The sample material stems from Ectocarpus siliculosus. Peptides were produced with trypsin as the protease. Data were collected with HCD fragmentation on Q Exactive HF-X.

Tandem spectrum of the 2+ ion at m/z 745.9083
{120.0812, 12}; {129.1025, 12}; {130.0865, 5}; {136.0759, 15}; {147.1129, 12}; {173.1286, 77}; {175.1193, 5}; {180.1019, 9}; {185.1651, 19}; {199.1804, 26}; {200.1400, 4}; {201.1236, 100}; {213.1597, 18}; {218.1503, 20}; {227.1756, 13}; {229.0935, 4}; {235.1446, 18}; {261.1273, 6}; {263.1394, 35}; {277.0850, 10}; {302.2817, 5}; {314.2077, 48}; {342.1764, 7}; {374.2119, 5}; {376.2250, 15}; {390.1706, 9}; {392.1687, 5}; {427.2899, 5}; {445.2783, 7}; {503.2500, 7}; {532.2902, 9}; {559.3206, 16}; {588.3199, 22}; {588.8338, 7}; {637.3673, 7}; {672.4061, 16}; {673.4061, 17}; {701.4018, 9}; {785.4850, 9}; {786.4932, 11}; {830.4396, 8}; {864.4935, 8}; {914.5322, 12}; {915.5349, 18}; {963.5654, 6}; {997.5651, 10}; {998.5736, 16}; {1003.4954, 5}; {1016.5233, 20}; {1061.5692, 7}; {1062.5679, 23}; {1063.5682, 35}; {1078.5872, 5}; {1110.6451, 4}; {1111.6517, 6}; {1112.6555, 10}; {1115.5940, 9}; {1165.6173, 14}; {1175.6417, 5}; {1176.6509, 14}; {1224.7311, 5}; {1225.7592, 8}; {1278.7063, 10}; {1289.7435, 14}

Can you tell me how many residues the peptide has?
12 amino acid residues.

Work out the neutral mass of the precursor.
The calculation (m/z − 1.00728) × 2 returns 1489.802 Da.

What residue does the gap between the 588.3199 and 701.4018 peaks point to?
It works out to 113.0819, which fits leucine or isoleucine (L/I) (residue mass 113.0841).

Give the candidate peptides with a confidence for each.
VYLVWELPNMVK
Confidence: almost certain

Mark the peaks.
147.1129 (y1) | 588.3199 (y5) | 701.4018 (y6) | 830.4396 (y7) | 1016.5233 (y8) | 1115.5940 (y9) | 263.1394 (b2) | 376.2250 (b3) | 129.1025 (y1-H2O) | 130.0865 (y1-NH3) | 235.1446 (a2) | 136.0759 (immonium Y)
Further peaks fit a co-eluting peptide: TVLIM[+15.9949]ELINNIAK, charge 2, m/z 744.43; its peaks: 201.1236 (b2) | 218.1503 (y2) | 314.2077 (b3) | 427.2899 (b4) | 445.2783 (y4) | 559.3206 (y5) | 672.4061 (y6) | 785.4850 (y7) | 914.5322 (y8) | 1061.5692 (y9)